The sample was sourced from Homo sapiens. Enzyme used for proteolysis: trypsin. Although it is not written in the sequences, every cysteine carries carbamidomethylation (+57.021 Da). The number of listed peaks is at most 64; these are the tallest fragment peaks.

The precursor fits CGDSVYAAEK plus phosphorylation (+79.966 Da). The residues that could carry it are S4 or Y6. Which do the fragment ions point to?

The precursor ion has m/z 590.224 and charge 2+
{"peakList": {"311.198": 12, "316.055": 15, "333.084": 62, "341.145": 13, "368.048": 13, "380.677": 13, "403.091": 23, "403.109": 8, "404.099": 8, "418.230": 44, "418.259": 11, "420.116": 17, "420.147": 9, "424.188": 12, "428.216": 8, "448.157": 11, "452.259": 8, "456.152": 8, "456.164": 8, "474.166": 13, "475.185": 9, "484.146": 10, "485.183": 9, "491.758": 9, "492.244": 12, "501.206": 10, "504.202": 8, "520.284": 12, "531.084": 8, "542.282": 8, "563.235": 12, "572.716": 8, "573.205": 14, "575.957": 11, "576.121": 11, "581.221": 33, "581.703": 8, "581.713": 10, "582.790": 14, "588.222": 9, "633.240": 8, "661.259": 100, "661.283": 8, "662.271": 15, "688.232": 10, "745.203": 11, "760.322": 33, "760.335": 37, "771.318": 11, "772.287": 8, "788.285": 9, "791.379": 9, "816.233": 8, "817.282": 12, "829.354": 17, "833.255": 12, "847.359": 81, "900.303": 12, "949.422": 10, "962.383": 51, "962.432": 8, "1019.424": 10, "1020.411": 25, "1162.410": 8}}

So it is Y6: CGDSVY(+79.97)AAEK. The ion evidence from b4 at 420.116, y5 at 661.259 and y6 at 760.322 matches a modified Y6 and not a modification on S4.

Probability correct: 0.99
Explained peaks: 333.084 b3, 418.230 y4, 420.116 b4, 424.188 y7^2, 485.183 internal VY(+79.97)AA, 501.206 y9-H2O^2, 581.221 precursor-H2O^2, 581.713 precursor-NH3^2, 661.259 y5, 760.322 y6, 829.354 y7-H2O, 833.255 b7, 847.359 y7, 962.383 y8, 1019.424 y9